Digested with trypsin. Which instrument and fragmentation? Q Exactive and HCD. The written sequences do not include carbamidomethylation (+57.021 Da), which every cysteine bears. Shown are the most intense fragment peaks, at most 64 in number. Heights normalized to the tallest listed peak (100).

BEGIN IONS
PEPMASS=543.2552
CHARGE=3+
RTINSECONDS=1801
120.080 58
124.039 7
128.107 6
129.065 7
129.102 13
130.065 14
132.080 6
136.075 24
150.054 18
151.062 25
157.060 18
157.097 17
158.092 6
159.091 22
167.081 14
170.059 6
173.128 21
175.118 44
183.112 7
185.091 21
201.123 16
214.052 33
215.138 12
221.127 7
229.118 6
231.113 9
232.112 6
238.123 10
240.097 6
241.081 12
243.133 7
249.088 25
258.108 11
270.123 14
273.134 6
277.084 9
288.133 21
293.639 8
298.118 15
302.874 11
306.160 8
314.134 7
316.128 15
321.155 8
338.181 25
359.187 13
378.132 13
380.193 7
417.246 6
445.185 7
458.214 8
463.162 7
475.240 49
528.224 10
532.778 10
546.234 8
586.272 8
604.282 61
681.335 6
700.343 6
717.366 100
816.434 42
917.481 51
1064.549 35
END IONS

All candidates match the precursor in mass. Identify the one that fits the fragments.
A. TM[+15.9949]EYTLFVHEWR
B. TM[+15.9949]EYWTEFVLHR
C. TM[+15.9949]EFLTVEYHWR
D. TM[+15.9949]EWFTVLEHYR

Candidate D. Matches (b and y ions) = 3 for A, 3 for B, 3 for C and 13 for D.

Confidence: very high, 99%
Ion assignments: 120.080 imm F, 136.075 imm Y, 158.092 y1-NH3, 159.091 imm W, 173.128 internal TV-CO, 175.118 y1, 183.112 internal TV-H2O, 185.091 b2-CH4SO, 201.123 internal TV, 215.138 internal LE-CO, 238.123 y3 2+, 243.133 internal LE, 249.088 b2, 277.084 internal M[+15.9949]E, 288.133 internal EW-CO, 293.639 y4-H2O 2+, 298.118 internal EW-H2O, 314.134 b3-CH4SO, 316.128 internal EW, 321.155 y2-NH3, 338.181 y2, 359.187 y5 2+, 378.132 b3, 380.193 internal LEH, 458.214 y3-NH3, 463.162 internal M[+15.9949]EW, 475.240 y3, 532.778 y8 2+, 586.272 y4-H2O, 604.282 y4, 681.335 y10-H2O 2+, 700.343 y5-NH3, 717.366 y5, 816.434 y6, 917.481 y7, 1064.549 y8